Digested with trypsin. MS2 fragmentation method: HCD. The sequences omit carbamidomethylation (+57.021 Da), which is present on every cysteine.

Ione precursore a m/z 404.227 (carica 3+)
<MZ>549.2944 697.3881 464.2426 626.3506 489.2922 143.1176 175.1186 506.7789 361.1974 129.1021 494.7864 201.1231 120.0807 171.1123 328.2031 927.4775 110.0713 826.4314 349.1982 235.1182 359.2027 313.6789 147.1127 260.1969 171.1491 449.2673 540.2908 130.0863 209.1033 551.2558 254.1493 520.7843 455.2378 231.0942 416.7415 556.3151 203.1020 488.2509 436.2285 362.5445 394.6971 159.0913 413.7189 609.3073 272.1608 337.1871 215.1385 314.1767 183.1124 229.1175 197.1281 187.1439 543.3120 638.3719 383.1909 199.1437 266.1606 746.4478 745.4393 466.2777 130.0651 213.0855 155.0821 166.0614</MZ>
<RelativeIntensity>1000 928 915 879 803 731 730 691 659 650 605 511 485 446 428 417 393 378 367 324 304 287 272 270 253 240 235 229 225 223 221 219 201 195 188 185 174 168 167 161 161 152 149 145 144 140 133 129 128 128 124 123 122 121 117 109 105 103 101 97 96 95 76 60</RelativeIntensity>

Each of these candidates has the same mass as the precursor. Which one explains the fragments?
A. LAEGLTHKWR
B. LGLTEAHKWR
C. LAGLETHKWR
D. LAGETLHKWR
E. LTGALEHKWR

B, namely LGLTEAHKWR.

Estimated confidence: very strong
Peak assignments: 110.0713 -> immonium H, 143.1176 -> a2, 159.0913 -> immonium W, 171.1123 -> b2, 175.1186 -> y1, 187.1439 -> internal LT-CO, 197.1281 -> internal LT-H2O, 209.1033 -> internal AH, 215.1385 -> internal LT, 254.1493 -> internal GLT-H2O, 266.1606 -> internal HK, 272.1608 -> internal GLT, 313.6789 -> y4²⁺, 349.1982 -> y5²⁺, 361.1974 -> y2, 413.7189 -> y6²⁺, 455.2378 -> y7-H2O²⁺, 464.2426 -> y7²⁺, 489.2922 -> y3, 520.7843 -> y8²⁺, 540.2908 -> y9-H2O²⁺, 549.2944 -> y9²⁺, 626.3506 -> y4, 697.3881 -> y5, 826.4314 -> y6, 927.4775 -> y7